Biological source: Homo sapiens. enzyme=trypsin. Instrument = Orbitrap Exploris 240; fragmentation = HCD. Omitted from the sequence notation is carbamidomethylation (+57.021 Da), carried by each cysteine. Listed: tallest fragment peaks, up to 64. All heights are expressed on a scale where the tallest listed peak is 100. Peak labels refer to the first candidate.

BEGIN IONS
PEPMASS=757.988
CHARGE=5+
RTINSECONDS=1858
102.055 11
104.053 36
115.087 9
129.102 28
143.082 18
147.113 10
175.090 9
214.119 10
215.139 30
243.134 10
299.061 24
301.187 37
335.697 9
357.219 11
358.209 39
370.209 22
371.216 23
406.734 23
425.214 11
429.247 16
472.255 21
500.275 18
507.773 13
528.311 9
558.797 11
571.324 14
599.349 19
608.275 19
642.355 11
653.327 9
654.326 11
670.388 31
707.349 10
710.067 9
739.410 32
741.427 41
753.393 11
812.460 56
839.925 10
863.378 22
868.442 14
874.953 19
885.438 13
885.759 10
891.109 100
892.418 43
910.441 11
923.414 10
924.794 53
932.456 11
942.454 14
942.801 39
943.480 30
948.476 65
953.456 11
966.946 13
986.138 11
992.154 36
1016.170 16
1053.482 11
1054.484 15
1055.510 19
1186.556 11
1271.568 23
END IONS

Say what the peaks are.
147.113 -> y1, 301.187 -> y3, 358.209 -> y4, 429.247 -> y5, 500.275 -> y6, 571.324 -> y7, 642.355 -> y8, 739.410 -> y9, 370.209 -> y9²⁺, 868.442 -> y10, 874.953 -> y18²⁺, 932.456 -> y19²⁺, 891.109 -> y27³⁺, 924.794 -> y28³⁺, 948.476 -> y29³⁺, 992.154 -> y30³⁺, 129.102 -> b2²⁺, 528.311 -> b5, 599.349 -> b6, 670.388 -> b7, 335.697 -> b7²⁺, 741.427 -> b8, 371.216 -> b8²⁺, 812.460 -> b9, 406.734 -> b9²⁺, 472.255 -> b10²⁺, 507.773 -> b11²⁺, 115.087 -> int AA-CO, 143.082 -> int AA, 214.119 -> int AAA, 102.055 -> Imm-E, 104.053 -> Imm-M

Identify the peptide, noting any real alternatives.
KKAEAAAAAMATPARPGEAEDAAERPLQDEPAAAAGPGK
Conf.: fairly high, 90%
Could also be: n/a